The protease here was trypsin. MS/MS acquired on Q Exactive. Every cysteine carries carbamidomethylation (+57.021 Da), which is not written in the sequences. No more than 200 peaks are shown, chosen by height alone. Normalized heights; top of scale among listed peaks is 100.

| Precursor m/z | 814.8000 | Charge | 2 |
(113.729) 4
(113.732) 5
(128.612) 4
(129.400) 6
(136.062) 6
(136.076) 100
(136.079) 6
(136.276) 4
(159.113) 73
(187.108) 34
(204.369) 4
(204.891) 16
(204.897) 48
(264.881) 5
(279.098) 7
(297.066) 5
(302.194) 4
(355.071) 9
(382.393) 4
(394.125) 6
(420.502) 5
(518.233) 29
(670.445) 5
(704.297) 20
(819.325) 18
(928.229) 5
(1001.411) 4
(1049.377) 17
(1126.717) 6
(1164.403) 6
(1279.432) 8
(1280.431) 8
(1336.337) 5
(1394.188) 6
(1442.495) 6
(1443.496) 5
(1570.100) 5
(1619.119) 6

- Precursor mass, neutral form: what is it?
  1627.585 Da = 2 × (m/z − 1.00728).

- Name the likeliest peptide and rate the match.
  SVYDDDDDADNRND (high, 99%)

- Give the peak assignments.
  * 136.076 = imm Y
* 159.113 = a2
* 187.108 = b2
* 279.098 = internal-YD
* 394.125 = internal-YDD
* 518.233 = y4
* 704.297 = y6
* 819.325 = y7
* 1049.377 = y9
* 1164.403 = y10
* 1279.432 = y11
* 1280.431 = y11 isotope
* 1442.495 = y12
* 1443.496 = y12 isotope